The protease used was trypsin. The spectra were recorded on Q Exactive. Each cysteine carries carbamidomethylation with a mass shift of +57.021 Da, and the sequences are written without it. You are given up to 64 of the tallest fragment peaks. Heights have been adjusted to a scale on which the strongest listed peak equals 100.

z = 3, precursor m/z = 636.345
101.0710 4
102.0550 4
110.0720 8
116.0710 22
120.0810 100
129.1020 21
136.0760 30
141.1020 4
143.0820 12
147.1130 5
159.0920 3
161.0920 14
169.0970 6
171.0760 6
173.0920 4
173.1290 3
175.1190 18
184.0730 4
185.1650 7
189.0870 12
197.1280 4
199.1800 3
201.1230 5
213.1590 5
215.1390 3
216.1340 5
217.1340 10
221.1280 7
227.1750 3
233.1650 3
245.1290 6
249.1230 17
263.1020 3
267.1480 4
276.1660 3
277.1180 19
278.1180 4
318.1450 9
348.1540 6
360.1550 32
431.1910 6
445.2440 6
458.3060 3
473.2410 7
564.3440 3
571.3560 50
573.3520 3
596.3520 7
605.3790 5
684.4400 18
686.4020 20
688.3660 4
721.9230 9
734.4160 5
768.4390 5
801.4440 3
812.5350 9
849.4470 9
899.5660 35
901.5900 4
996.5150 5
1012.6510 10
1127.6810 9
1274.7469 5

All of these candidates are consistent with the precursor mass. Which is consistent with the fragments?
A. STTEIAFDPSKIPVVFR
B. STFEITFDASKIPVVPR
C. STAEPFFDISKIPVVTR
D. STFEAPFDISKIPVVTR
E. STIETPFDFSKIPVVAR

Option D. In terms of matched b and y ions, the counts are 2 for A, 3 for B, 11 for C, 13 for D and 2 for E.

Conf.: high
Peak identities: y1+ (175.12); y2+ (276.17); y5+ (571.36); y6+ (684.44); y7+ (812.54); y8+ (899.57); y9+ (1012.65); y10+ (1127.68); y10++ (564.34); y11+ (1274.75); y12++ (686.40); y13++ (721.92); b2+ (189.09); b2-H2O+ (171.08); b3-H2O+ (318.15); a2+ (161.09); int. AP-CO (141.10); int. AP (169.10); int. IS-CO (173.13); int. PV (197.13); int. IS (201.12); int. SK (216.13); int. PF-CO (217.13); int. TF-CO (221.13); int. PF (245.13); int. TF (249.12); int. FD (263.10); int. FE (277.12); int. FEA (348.15); int. PFD (360.16); int. APFD (431.19); int. PFDI (473.24); int. PFDISK (688.37); imm. E (102.06); imm. F (120.08)